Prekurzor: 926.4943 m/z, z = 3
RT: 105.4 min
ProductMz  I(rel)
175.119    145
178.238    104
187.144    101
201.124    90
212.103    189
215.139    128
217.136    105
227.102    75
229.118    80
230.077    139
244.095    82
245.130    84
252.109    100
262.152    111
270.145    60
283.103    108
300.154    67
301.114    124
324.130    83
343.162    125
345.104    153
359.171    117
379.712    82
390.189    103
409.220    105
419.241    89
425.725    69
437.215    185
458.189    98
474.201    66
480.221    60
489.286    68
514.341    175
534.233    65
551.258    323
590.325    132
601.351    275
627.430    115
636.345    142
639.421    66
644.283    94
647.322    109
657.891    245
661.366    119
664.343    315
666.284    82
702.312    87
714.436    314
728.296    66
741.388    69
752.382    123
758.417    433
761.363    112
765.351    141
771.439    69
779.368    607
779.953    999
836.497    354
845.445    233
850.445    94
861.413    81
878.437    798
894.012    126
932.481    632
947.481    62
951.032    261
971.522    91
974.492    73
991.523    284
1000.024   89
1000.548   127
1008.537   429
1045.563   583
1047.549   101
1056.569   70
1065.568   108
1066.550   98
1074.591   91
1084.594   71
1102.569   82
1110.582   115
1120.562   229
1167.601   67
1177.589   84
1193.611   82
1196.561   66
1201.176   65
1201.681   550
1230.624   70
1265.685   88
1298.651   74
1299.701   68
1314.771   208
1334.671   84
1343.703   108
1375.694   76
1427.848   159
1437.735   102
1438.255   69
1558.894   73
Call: MLAKDELVSILQRC[Carbamidomethyl]IEVLDSSTEK
Probability correct: 85%
Alternatives: anything else [15%]
Molecular formula: C118H205N31O41S2
Monoisotopic mass: 2776.4351 Da
Precursor error: +9.4 ppm
Share of listed intensity explained: 24%
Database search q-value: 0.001
From protein: Origin recognition complex subunit 3 (Orc3, Q9JK30)
Position in protein: 468-491
Protein's organism: Mus musculus
Peak assignments:
- a2, 217.136
- b2, 245.130
- y7²⁺, 390.189
- y5-NH3, 534.233
- y5, 551.258
- y6, 666.284
- y7-H2O, 761.363
- y7, 779.368
- y8-NH3, 861.413
- y8, 878.437
- b17-NH3²⁺, 991.523
- b17²⁺, 1000.024
- y18²⁺, 1045.563
- b18-H2O²⁺, 1047.549
- b18²⁺, 1056.569
- y10-H2O, 1102.569
- y10, 1120.562
- y20²⁺, 1167.601

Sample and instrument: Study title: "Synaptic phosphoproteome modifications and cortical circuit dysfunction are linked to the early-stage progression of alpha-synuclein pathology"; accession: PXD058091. organism=Mus musculus. Protein cleavage by trypsin. Acquisition details: instrument Orbitrap Fusion Lumos, fragmentation HCD.